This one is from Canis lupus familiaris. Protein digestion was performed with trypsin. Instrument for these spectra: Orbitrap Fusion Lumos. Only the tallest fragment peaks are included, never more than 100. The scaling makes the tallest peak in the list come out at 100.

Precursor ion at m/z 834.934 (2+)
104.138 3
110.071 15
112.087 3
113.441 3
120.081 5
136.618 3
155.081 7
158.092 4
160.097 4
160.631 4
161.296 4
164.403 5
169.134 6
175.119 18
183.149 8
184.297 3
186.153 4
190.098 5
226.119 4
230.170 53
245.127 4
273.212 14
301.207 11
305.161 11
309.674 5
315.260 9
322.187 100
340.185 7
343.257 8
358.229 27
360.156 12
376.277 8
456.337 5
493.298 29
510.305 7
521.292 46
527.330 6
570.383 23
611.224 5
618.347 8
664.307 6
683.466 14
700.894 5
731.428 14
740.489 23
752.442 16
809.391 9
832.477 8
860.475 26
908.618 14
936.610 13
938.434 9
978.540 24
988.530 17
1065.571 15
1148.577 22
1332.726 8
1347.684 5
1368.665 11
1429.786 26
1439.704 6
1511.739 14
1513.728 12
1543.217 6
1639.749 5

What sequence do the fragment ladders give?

The uncharged mass of the precursor at m/z 834.934 (2+) is 1667.853 Da.

y-ion ladder, read starting at the C-terminus, from H2O plus a proton (19.018):
y1 175.119: +156.101 = R
y2 322.187: +147.068 = F
y ion 809.391: +487.204 = a gap that this step does not resolve
y ion 938.434: +129.043 = E
y ion 1148.577: +210.143 = perhaps L/I + P (order unknown)
y ion 1368.665: +220.088 = perhaps G + Y (order unknown)
Whole peptide (MH+) minus the last y ion: 300.20 = A with the terminal +229.16

Starting from a proton (1.007), the b series reads from the N-terminus:
b1 301.207: +300.200 = A with the terminal +229.16
b2 358.229: +57.022 = G
b3 521.292: +163.063 = Y
b4 618.347: +97.055 = P
b5 731.428: +113.081 = L/I
b6 860.475: +129.047 = E
b7 988.530: +128.055 = Q
b ion 1347.684: +359.154 = a gap that this step does not resolve
Last b ion to whole peptide (MH+, less water): 303.17 = perhaps F + R (order unknown)

That gives [TMT6plex]-AGYPLEQ<359.154>FR; these steps do not settle the rest. L stands for leucine or isoleucine, which have the same mass.

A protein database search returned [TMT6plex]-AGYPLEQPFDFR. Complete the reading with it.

359.154 = PFD (calculated 359.148)
Total: 1667.851 Da calculated, 1667.853 Da from the precursor.

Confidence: very strong, 99%
Interpreted peaks: imm R-NH3 112.087, imm F 120.081, y_1-NH3 158.092, y_1 175.119, int QP 226.119, whole tag 230.170, int PF 245.127, a_1 273.212, b_1 301.207, y_2-NH3 305.161, y_2 322.187, int PLE 340.185, b_2 358.229, int PFD 360.156, a_3 493.298, b_3 521.292, b_4 618.347, y_5-NH3 664.307, b_5 731.428, y_6 809.391, a_6 832.477, b_6 860.475, y_7 938.434, b_7 988.530, y_9 1148.577, b_10 1347.684, y_11 1368.665